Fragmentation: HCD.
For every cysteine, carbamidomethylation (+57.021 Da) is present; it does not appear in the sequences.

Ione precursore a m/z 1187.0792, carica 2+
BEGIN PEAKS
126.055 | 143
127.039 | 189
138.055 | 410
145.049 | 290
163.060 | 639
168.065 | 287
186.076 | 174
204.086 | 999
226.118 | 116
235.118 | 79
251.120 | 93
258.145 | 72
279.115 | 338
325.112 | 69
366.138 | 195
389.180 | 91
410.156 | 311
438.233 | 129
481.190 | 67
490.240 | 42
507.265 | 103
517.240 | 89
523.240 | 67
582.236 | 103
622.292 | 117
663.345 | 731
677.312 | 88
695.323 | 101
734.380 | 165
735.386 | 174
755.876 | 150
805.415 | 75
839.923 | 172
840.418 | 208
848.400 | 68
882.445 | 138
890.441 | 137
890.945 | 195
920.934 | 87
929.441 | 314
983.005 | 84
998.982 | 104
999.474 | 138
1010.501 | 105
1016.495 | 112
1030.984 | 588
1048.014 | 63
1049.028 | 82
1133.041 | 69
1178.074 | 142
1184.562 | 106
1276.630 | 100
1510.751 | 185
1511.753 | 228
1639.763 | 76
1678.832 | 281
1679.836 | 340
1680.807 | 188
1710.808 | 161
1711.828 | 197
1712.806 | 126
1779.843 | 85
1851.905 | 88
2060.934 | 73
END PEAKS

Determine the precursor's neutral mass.
2372.144 Da, i.e. (m/z − 1.00728) × 2.

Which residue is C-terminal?
Lysine, written K.

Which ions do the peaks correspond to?
y3+ (438.233); y5+ (663.345); y6+ (734.380); y7+ (805.415); y11+ (1276.630); y13+ (1510.751); y13++ (755.876); y15+ (1678.832); y15++ (839.923); y16++ (890.441); y19++ (1048.014); b2+ (279.115); b3+ (410.156); b4+ (523.240); b6+ (695.323); b11+ (1184.562); b15+ (1639.763); b16+ (1710.808); y2-NH3+ (258.145); b6-H2O+ (677.312); a2+ (251.120); precursor-H2O++ (1178.074); internal PQY (389.180); internal PAPHS (490.240); internal PQYQ (517.240); y15++ isotope (840.418); y16++ isotope (890.945); y13+ isotope (1511.753); y15+ isotope (1679.836)

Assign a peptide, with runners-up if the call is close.
FMMIATPAPHSPWTAAPQYQK (near certain)

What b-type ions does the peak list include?
b2, b3, b4, b6, b11, b15 and b16.

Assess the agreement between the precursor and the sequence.
Error in ppm: -0.3 (calculated m/z 1187.0796).